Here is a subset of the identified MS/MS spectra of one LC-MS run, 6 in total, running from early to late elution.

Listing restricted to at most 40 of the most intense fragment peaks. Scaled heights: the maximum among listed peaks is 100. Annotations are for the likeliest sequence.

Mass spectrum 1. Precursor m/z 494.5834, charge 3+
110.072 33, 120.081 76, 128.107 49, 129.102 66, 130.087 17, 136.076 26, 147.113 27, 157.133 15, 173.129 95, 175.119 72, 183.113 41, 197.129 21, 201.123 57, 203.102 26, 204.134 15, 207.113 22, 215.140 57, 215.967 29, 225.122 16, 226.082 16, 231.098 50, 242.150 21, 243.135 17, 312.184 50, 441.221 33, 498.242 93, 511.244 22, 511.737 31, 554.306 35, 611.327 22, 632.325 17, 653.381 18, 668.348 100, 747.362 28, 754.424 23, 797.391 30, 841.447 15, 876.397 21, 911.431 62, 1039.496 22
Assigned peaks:
- 175.12: y1 +R
- 441.22: y3 +EH
- 498.24: y4 +G
- 611.33: y5 +L
- 668.35: y6 +G
- 797.39: y7 +E
- 911.43: y8 +N
- 1039.50: y9 +Q
- 201.12: b2 +VT
- 511.24: y9-H2O^2+
- 511.74: y9-NH3^2+
- 183.11: b2-H2O
- 173.13: a2
- 203.10: TE-CO internal
- 215.14: EI-CO internal
- 225.12: EI-H2O internal
- 231.10: TE internal
- 242.15: IQ internal
- 243.14: EI internal
- 110.07: H immonium
Interpretation: VTEIQNEGLGEHR - near certain, 99%
Mods: none | Mass error: +0.9 ppm | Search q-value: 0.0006 | Source protein: Pre-mRNA-splicing factor ISY1 (LOC100837197, I1IBB5) | Precursor neutral mass: 1480.728 Da | Stretches of unproven order: V1-T2, E3-I4, E11-H12

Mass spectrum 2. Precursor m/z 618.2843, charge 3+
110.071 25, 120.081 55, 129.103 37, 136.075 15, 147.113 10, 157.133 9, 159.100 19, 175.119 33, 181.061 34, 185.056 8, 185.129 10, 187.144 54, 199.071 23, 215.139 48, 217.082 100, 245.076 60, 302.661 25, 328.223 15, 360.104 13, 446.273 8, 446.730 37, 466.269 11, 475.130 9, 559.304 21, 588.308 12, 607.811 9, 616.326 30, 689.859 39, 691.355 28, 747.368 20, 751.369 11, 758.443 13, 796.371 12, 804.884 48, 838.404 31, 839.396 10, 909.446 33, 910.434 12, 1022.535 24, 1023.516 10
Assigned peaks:
- 175.12: y1 +R
- 466.27: y8^2+
- 559.30: y10^2+ +GE
- 616.33: y11^2+ +N
- 689.86: y12^2+ +F
- 747.37: y13^2+ +D
- 804.88: y14^2+ +D
- 245.08: b2 +DE
- 360.10: b3 +D
- 475.13: b4 +D
- 607.81: y11-NH3^2+
- 796.37: y14-NH3^2+
- 217.08: a2
- 120.08: F immonium
Interpretation: DEDDFNGESETAVLRR - very likely, 90%
Mods: none | Mass error: +4.1 ppm | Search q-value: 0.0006 | Source protein: Uncharacterized protein (LOC100827723, I1IQE0) | Precursor neutral mass: 1851.831 Da | Stretches of unproven order: D1-E2, G7-E8, S9-R15
Looks chimeric with: TLLASYSQTPR (2+, m/z 618.83): b2 215.14, b3 328.22, y5 588.31, y6 751.37, y7 838.40, y8 909.45

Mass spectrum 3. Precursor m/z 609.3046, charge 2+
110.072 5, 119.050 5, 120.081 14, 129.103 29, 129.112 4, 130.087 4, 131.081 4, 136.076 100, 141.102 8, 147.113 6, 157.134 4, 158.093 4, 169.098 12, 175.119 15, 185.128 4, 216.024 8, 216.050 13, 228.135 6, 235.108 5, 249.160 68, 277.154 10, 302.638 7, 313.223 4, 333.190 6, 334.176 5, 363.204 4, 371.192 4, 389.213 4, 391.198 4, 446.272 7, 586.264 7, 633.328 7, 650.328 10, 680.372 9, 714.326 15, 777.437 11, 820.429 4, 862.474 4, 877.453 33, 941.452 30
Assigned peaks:
- 175.12: y1 +R
- 586.26: y4 +YM(+15.99)T
- 714.33: y5 +Q
- 941.45: y8 +GGI
- 277.15: b2 +YL
- 334.18: b3 +G
- 391.20: b4 +G
- 158.09: y1-NH3
- 650.33: y5-CH4SO
- 820.43: y7-CH4SO
- 877.45: y8-CH4SO
- 249.16: a2
- 363.20: a4
- 228.14: LGG internal
- 129.11: R immonium
- 136.08: Y immonium
Interpretation: YLGGIQYM(+15.99)TR - near certain, 99%
Mods: oxidation on M8 | Mass error: +3.0 ppm | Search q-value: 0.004 | Source protein: Small ribosomal subunit protein uS2c (rps2, B3TN44) | Precursor neutral mass: 1216.595 Da | Stretches of unproven order: Y1-L2, Y7-T9

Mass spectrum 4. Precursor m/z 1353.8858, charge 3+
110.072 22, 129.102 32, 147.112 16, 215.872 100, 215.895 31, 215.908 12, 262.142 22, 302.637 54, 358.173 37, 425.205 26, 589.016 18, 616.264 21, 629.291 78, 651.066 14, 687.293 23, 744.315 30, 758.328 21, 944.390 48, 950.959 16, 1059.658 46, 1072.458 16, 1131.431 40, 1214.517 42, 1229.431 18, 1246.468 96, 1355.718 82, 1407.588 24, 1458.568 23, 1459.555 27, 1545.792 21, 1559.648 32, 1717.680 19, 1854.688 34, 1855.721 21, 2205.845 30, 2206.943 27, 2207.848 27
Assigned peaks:
- 147.11: y1 +K
- 262.14: y2 +D
- 425.21: y3 +Y
- 629.29: y5 +GF
- 744.32: y6 +D
- 944.39: y8 +AE
- 1072.46: y9 +Q
- 1214.52: y11 +AA
- 1559.65: y14 +TED
- 1407.59: y25^2+
- 358.17: b4
- 616.26: b6 +EE
- 687.29: b7 +A
- 758.33: b8 +A
- 1131.43: b11 +EED
- 1246.47: b12 +D
- 1458.57: b14 +PD
- 1717.68: b17 +TTG
- 129.10: y1-H2O
- 1229.43: b12-NH3
- 110.07: H immonium
Interpretation: KGGDEEAAEEDDPDTTGHPQEYETEDAAQAEDGFYDK - very likely, 90%
Mods: none | Mass error: +3.6 ppm | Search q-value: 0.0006 | Source protein: HTH La-type RNA-binding domain-containing protein (LOC100831659, I1I957) | Precursor neutral mass: 4058.636 Da | Stretches of unproven order: K1-D4, E9-D11, P13-D14, T15-G17, H18-E23, T24-D26, A30-E31, G33-F34

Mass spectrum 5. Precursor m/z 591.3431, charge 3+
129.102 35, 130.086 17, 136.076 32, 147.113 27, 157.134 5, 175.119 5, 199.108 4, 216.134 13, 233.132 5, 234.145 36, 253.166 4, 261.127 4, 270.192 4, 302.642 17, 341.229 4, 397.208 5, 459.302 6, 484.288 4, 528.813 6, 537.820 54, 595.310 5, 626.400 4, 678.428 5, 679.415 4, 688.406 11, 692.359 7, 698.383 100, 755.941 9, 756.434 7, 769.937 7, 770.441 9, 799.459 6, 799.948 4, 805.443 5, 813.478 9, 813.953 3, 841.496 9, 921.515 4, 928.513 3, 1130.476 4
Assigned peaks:
- 147.11: y1 +K
- 234.15: y2 +S
- 397.21: y3 +Y
- 199.11: y3^2+
- 595.31: y5 +PT
- 692.36: y6 +P
- 805.44: y7 +I
- 537.82: y9^2+ +LR
- 341.23: b3 +ALR
- 698.38: b6 +LED
- 484.29: b8^2+ +LR
- 688.41: b12^2+
- 769.94: b13^2+ +Y
- 129.10: y1-H2O
- 130.09: y1-NH3
- 216.13: y2-H2O
- 528.81: y9-H2O^2+
- 157.13: a2
- 270.19: LR internal
- 136.08: Y immonium
- 770.44: b13^2+ isotope
Interpretation: ALRLEDLRIPPTYSK - near certain, 99%
Mods: none | Mass error: +4.7 ppm | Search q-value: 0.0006 | Precursor neutral mass: 1771.007 Da | Stretches of unproven order: A1-R3, L4-D6, L7-R8, P11-T12

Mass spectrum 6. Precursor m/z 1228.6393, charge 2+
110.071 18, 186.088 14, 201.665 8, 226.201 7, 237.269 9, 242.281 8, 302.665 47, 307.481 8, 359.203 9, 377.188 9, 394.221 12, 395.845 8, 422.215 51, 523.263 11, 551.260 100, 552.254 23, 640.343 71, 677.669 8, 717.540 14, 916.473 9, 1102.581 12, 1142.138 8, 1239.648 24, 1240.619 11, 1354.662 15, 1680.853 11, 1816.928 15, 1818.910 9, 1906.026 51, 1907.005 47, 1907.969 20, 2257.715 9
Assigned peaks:
- 359.20: y3 +PSR
- 640.34: y6 +PPS
- 916.47: y8 +YL
- 1239.65: y11 +HSV
- 1906.03: y17
- 186.09: b2 +AN
- 422.22: b4 +VH
- 551.26: b5 +E
- 1102.58: b10
- 1354.66: b12 +DH
- 1816.93: b16
- 394.22: a4
- 523.26: a5
- 110.07: H immonium
Interpretation: ANVHEPEILVDHSVYLPPSPSR - very likely, 90%
Mods: none | Mass error: +5.9 ppm | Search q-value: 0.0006 | Source protein: Vacuolar ATP synthase subunit E (LOC100841638, A0A0Q3GCU2) | Precursor neutral mass: 2455.264 Da | Stretches of unproven order: A1-N2, V3-H4, P6-V10, S13-V14, Y15-L16, P17-S19, P20-R22

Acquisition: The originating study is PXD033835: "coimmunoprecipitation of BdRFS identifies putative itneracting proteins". The sample originates from Brachypodium distachyon. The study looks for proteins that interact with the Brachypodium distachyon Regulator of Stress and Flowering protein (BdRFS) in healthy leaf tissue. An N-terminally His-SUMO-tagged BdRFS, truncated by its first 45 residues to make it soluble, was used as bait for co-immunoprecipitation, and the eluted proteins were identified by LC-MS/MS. The sample: material: leaf; health: healthy; extract: co-immunoprecipitation eluate, in-gel trypsin digest. The proteins underwent trypsin digestion. Which instrument and fragmentation? Q Exactive HF and HCD.